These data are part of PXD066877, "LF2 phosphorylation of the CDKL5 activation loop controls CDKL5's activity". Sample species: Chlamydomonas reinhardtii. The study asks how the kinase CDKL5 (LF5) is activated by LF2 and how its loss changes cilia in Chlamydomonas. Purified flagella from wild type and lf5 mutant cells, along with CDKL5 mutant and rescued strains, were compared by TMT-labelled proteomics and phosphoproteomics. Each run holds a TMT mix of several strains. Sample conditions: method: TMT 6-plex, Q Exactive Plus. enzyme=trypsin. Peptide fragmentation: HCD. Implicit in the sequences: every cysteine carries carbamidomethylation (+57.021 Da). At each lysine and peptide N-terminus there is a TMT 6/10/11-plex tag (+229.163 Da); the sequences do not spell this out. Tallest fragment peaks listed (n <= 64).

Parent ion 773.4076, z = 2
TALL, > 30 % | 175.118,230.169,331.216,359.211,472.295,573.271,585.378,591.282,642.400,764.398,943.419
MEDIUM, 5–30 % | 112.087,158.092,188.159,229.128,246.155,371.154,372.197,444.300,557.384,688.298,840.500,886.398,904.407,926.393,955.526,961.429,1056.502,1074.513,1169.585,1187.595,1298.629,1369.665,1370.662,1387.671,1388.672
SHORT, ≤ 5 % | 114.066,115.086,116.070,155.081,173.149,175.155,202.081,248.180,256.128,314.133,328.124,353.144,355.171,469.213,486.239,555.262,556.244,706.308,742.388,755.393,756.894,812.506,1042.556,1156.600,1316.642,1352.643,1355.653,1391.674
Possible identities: no confident match